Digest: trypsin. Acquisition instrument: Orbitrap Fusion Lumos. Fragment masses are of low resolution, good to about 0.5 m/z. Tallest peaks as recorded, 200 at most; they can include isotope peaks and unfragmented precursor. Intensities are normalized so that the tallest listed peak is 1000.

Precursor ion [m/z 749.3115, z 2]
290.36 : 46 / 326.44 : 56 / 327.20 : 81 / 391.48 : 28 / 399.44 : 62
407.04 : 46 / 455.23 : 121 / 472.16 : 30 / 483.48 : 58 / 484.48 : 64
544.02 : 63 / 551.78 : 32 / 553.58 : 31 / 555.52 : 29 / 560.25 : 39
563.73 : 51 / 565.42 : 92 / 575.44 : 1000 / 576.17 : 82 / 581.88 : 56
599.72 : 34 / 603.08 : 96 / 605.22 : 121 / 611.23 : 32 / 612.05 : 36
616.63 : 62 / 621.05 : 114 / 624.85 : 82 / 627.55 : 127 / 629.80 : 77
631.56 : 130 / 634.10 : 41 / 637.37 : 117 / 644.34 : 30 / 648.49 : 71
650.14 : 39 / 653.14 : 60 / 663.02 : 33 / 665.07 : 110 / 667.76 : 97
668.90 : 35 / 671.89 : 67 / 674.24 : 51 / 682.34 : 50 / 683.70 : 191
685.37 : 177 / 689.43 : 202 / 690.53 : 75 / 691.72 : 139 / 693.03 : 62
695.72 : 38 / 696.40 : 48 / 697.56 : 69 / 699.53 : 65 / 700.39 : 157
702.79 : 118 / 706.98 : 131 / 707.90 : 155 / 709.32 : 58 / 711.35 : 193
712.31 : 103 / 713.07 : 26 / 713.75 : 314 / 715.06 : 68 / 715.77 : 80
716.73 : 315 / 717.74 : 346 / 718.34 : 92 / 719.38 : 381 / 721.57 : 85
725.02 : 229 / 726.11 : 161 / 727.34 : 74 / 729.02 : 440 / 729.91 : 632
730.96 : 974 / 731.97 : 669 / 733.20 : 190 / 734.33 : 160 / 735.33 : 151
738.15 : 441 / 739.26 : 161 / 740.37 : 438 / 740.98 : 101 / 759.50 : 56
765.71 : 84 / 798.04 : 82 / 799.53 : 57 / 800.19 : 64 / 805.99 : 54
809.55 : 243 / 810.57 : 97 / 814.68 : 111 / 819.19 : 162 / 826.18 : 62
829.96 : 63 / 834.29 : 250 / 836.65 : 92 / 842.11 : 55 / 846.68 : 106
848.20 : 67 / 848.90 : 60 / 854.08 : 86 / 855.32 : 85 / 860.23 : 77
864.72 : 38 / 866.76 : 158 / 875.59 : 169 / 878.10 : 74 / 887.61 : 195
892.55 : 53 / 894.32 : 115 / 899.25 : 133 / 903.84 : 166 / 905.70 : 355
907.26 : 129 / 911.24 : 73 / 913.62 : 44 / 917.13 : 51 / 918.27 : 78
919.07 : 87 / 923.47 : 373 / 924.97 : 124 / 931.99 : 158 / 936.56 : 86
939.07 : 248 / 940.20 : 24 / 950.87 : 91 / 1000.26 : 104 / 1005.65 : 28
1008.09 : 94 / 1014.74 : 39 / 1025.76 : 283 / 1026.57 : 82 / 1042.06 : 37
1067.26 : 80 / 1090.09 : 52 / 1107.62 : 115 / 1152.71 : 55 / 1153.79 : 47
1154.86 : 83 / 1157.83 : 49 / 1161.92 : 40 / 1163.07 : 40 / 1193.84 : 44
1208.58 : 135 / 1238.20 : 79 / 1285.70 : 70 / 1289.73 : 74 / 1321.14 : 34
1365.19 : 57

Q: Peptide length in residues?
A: 14 residues in total.

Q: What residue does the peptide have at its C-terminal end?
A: Arginine, symbol R.

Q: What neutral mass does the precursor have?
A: The expression (m/z − 1.00728) × 2 evaluates to 1496.608 Da.

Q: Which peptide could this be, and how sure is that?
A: GAESQSESM(ox)PSTDR
Confidence: 95%

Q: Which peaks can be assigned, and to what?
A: y2+ (290.36), y5+ (575.44), y7+ (809.55), y11++ (621.05), y12++ (685.37), b7+ (689.43), b9+ (923.47), b11+ (1107.62), b12+ (1208.58), b4-H2O+ (327.20), b5-H2O+ (455.23), b8-NH3+ (759.50), precursor-H2O++ (740.37), b7+ M+1 (690.53), y7+ M+1 (810.57)

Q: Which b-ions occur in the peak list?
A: b7, b9, b11 and b12.